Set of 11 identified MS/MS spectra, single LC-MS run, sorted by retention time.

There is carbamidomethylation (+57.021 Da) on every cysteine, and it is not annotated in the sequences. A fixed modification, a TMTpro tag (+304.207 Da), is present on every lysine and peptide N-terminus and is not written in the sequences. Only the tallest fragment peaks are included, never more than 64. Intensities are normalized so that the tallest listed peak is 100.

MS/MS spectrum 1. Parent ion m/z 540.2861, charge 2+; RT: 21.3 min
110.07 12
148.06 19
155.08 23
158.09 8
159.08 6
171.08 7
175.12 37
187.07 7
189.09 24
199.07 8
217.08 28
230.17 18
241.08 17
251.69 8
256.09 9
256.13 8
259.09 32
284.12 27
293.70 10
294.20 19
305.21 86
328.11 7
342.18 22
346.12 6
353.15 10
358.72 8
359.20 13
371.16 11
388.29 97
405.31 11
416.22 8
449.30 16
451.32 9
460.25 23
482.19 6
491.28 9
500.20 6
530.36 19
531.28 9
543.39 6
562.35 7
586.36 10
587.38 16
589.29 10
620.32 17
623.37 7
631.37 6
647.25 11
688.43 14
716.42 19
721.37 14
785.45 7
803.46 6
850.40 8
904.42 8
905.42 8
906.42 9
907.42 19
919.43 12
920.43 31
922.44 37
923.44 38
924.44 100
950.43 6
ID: GEETPSR
Match confidence: 0.85
Alternatives: none of these, probability 0.15
Peaks accounted for: 305.21 (tag ion); 175.12 (y1); 460.25 (y4); 342.18 (y3-NH3); 620.32 (b3); 721.37 (b4); 359.20 (y3); 589.29 (y5); 491.28 (b2); 531.28 (precursor-H2O++); 158.09 (y1-NH3)

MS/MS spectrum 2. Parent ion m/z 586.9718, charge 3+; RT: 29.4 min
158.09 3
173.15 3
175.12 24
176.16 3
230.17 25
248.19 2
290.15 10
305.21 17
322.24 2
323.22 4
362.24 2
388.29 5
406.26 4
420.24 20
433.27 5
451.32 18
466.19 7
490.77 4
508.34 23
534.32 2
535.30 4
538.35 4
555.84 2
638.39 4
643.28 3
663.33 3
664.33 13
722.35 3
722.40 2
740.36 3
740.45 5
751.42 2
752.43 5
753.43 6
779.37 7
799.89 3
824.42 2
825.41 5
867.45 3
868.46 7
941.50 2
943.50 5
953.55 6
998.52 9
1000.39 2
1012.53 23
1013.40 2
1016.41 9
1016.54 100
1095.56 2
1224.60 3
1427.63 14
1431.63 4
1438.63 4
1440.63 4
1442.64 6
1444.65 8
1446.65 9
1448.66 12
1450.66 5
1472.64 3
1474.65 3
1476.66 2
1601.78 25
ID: TEEDEKEDR
Match confidence: 0.90
Peaks accounted for: 175.12 (y1); 305.21 (tag ion); 290.15 (y2); 779.37 (b4); 490.77 (y5++); 406.26 (b1); 535.30 (b2); 1224.60 (y7); 158.09 (y1-NH3); 1095.56 (y6)

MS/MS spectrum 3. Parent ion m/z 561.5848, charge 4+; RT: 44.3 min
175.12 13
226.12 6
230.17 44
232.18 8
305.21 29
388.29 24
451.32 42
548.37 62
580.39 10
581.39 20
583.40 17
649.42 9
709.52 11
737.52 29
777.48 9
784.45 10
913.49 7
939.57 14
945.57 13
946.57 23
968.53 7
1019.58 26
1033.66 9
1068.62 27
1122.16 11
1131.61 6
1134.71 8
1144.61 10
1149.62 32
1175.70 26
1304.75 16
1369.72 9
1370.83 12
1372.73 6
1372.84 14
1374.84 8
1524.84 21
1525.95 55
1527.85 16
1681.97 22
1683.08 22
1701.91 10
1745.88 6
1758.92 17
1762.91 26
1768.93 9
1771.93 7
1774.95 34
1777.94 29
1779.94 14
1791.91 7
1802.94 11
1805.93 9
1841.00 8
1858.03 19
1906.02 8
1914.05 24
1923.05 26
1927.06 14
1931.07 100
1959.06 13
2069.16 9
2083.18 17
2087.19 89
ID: SKDEPQRETLK
Match confidence: 0.90
Peaks accounted for: 451.32 (y1); 305.21 (tag ion); 1068.62 (b4); 1175.70 (y7); 1304.75 (y8); 939.57 (b3); 1122.16 (precursor++)

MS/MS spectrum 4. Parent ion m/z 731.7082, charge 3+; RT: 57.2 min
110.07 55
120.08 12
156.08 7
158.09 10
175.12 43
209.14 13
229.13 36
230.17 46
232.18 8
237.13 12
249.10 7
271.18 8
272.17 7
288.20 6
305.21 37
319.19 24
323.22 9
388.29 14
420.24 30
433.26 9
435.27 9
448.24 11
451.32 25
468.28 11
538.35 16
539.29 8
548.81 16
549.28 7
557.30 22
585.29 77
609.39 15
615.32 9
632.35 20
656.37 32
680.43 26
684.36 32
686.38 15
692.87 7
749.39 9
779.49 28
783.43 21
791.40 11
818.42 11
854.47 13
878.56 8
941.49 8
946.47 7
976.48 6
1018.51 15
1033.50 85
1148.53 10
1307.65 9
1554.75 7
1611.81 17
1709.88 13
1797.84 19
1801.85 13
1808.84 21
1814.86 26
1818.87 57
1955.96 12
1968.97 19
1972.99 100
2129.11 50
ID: DEKDSQGENM(ox)FLR
Match confidence: 0.90
Peaks accounted for: 1033.50 (y9-CH4SO); 175.12 (y1); 305.21 (tag ion); 420.24 (b1); 632.35 (y5-CH4SO); 1611.81 (b9); 548.81 (b4++); 1709.88 (y12-CH4SO); 120.08 (immonium F); 818.42 (y7-CH4SO); 158.09 (y1-NH3); 1148.53 (y10-CH4SO); 749.39 (b8++); 435.27 (y3); 271.18 (y2-NH3); 549.28 (b2); 946.47 (y8-CH4SO); 288.20 (y2)

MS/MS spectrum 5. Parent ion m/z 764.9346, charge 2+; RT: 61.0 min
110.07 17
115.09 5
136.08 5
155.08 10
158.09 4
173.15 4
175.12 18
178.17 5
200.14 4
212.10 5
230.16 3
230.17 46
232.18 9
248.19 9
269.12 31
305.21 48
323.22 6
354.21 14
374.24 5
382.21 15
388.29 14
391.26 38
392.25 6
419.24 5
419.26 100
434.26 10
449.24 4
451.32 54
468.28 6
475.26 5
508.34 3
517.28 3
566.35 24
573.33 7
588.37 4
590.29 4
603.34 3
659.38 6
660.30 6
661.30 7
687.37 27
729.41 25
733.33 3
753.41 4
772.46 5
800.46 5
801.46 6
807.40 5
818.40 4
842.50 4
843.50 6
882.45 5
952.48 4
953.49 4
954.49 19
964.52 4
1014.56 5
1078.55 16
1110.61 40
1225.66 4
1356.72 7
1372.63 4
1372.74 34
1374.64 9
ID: NPGNLYDK
Match confidence: 0.99
Peaks accounted for: 419.26 (b1); 451.32 (y1); 305.21 (tag ion); 1110.61 (y7); 391.26 (a1); 269.12 (internal-PGN); 687.37 (b4); 729.41 (y3); 566.35 (y2); 1078.55 (b7); 382.21 (internal-PGNL); 155.08 (internal-PG); 573.33 (b3); 659.38 (a4); 660.30 (internal-PGNLYD); 136.08 (immonium Y); 772.46 (a5); 800.46 (b5); 842.50 (y4)

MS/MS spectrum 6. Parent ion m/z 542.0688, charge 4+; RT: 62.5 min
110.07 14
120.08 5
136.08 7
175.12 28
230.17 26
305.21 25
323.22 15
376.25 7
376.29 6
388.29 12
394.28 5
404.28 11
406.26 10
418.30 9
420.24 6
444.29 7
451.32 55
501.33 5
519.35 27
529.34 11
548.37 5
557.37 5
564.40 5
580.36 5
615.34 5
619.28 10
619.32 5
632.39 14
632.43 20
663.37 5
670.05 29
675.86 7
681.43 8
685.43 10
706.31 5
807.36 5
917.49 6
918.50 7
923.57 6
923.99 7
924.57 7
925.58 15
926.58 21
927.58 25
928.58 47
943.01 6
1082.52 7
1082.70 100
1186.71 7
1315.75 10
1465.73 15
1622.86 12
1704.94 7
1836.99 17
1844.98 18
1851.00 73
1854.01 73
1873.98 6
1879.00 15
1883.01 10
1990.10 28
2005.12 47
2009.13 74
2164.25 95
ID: RLQLLEEENKER
Match confidence: 0.90
Peaks accounted for: 175.12 (y1); 305.21 (tag ion); 529.34 (b6++); 1315.75 (b8); 685.43 (b3-NH3); 675.86 (y8++); 1186.71 (b7); 1704.94 (y11); 557.37 (b2-NH3); 619.32 (y7++)

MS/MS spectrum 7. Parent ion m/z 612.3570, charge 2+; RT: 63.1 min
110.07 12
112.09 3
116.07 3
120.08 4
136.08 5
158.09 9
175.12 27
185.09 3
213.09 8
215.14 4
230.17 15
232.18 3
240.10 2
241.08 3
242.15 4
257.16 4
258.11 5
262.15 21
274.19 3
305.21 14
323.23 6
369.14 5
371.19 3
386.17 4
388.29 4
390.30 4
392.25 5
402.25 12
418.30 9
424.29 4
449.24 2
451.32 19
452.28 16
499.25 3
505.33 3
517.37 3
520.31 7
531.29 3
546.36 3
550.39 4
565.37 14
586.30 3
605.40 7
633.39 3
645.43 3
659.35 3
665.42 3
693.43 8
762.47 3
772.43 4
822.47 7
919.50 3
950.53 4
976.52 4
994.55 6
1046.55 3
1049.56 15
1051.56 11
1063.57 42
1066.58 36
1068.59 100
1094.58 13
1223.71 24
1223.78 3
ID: FIQEQVR
Match confidence: 0.99
Peaks accounted for: 175.12 (y1); 1223.71 (precursor); 452.28 (b1); 305.21 (tag ion); 565.37 (b2); 402.25 (y3); 158.09 (y1-NH3); 693.43 (b3); 822.47 (b4); 424.29 (a1); 950.53 (b5); 772.43 (y6); 120.08 (immonium F); 257.16 (y2-NH3); 386.17 (internal-QEQ); 531.29 (y4); 274.19 (y2); 659.35 (y5); 371.19 (internal-IQE); 499.25 (internal-IQEQ); 112.09 (immonium R-NH3)

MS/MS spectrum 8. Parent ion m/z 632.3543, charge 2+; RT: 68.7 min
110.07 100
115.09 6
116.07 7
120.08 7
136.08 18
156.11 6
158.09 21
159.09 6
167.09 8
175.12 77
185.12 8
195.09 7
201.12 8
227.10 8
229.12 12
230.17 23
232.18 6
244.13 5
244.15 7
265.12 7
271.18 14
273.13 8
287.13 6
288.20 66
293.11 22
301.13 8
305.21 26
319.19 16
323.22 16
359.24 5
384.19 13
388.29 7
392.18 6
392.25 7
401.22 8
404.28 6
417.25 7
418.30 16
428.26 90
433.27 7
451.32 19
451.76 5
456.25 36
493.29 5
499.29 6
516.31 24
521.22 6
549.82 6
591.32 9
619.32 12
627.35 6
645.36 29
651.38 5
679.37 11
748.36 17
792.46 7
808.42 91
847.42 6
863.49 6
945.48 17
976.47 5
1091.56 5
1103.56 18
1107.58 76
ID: STWLAPER
Match confidence: 0.99
Peaks accounted for: 175.12 (y1); 305.21 (tag ion); 158.09 (y1-NH3); 384.19 (y3-NH3); 679.37 (b3); 401.22 (y3); 792.46 (b4); 392.25 (b1); 159.09 (immonium W); 863.49 (b5); 287.13 (y2-NH3); 651.38 (a3); 493.29 (b2)

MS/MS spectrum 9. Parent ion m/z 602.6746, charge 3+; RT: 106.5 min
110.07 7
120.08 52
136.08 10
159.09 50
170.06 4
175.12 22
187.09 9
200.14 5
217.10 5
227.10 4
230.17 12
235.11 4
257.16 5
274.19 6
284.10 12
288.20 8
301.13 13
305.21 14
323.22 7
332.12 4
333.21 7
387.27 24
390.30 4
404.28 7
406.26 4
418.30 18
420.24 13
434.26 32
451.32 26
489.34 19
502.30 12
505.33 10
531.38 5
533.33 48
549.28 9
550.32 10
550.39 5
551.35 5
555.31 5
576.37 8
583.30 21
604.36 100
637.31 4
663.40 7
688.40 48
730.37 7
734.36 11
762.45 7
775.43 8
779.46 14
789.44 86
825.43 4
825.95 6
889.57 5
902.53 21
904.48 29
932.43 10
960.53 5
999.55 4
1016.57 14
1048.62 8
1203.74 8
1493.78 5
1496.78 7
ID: EVAWNLTSVDLVR
Match confidence: 0.99
Peaks accounted for: 604.36 (b3); 789.44 (y7); 159.09 (immonium W); 688.40 (y6); 533.33 (b2); 434.26 (b1); 904.48 (b5); 387.27 (y3); 175.12 (y1); 902.53 (y8); 1016.57 (y9); 305.21 (tag ion); 301.13 (internal-WN); 502.30 (y4); 505.33 (a2); 576.37 (a3); 274.19 (y2); 257.16 (y2-NH3); 999.55 (b6-H2O); 406.26 (a1)

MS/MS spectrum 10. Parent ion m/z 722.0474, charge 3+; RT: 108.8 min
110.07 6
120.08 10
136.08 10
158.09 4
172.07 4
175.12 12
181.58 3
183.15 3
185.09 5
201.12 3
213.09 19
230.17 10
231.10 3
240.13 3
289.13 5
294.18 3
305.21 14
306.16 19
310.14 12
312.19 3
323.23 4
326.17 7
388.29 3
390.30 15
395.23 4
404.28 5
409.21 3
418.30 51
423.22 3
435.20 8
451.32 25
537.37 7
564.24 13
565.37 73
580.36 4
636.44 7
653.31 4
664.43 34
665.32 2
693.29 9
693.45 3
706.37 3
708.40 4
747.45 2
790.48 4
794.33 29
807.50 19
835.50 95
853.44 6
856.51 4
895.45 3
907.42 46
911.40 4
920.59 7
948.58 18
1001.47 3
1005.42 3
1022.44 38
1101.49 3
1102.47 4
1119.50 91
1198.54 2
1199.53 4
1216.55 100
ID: LFVGNLPPDITEEEMR
Match confidence: 0.99
Peaks accounted for: 1216.55 (y10); 835.50 (b5); 1119.50 (y9); 565.37 (b2); 418.30 (b1); 907.42 (y7); 1022.44 (y8); 664.43 (b3); 794.33 (y6); 213.09 (internal-PD); 807.50 (a5); 306.16 (y2); 948.58 (b6); 390.30 (a1); 305.21 (tag ion); 564.24 (y4); 310.14 (internal-PPD); 175.12 (y1); 120.08 (immonium F); 693.29 (y5); 435.20 (y3); 636.44 (a3); 920.59 (a6); 537.37 (a2); 326.17 (internal-PDI); 185.09 (internal-PD-CO); 289.13 (y2-NH3); 1199.53 (y10-NH3); 1102.47 (y9-NH3); 158.09 (y1-NH3); 653.31 (internal-PPDITE); 172.07 (internal-GN); 1005.42 (y8-NH3); 1101.49 (y9-H2O); 423.22 (internal-LPPD); 231.10 (internal-TE); 1198.54 (y10-H2O); 665.32 (y11++)

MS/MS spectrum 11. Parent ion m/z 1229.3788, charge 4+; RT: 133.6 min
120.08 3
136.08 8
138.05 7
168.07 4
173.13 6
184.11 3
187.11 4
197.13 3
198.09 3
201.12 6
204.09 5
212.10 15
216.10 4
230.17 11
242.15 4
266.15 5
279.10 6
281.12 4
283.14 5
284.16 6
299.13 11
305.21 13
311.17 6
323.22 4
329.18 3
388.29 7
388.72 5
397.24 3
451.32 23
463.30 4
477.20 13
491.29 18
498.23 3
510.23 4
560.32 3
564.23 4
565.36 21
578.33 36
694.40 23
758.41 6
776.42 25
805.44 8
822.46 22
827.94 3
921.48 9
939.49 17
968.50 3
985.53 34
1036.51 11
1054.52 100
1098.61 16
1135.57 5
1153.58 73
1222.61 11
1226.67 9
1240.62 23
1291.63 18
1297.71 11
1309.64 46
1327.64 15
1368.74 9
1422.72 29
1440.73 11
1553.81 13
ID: WSPTYDVSSILTSIQSLLDEPNPNSPANSQAAQLYQENK
Match confidence: 0.99
Peaks accounted for: 1054.52 (b6); 1153.58 (b7); 1309.64 (b9-H2O); 578.33 (b2); 985.53 (y5); 1422.72 (b10-H2O); 776.42 (b4); 1240.62 (b8); 451.32 (y1); 694.40 (y3); 822.46 (y4); 565.36 (y2); 491.29 (b1); 939.49 (b5); 1098.61 (y6); 1327.64 (b9); 212.10 (internal-PN); 477.20 (internal-PTYD); 1553.81 (b11); 305.21 (tag ion); 1440.73 (b10); 1222.61 (b8-H2O); 1036.51 (b6-H2O); 299.13 (internal-PNS); 1297.71 (y8); 921.48 (b5-H2O); 1368.74 (y9); 1226.67 (y7); 136.08 (immonium Y); 805.44 (y4-NH3); 173.13 (internal-SI-CO); 311.17 (internal-SIQ-H2O); 279.10 (internal-YD); 201.12 (internal-SI); 758.41 (b4-H2O); 1135.57 (b7-H2O); 283.14 (internal-PAN); 242.15 (internal-IQ); 510.23 (internal-PNPNS); 216.10 (internal-QS); 187.11 (internal-VS); 463.30 (a1); 281.12 (internal-PNS-H2O); 498.23 (internal-PANSQ); 560.32 (b2-H2O); 184.11 (internal-PN-CO); 329.18 (internal-SIQ); 968.50 (y5-NH3); 198.09 (internal-QS-H2O)

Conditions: Taxonomy: Mus musculus. Experimental condition: material: chondrocytes; extract: total protein (unenriched); fraction: 06. Cleaved with trypsin. Which instrument? Orbitrap Fusion Lumos.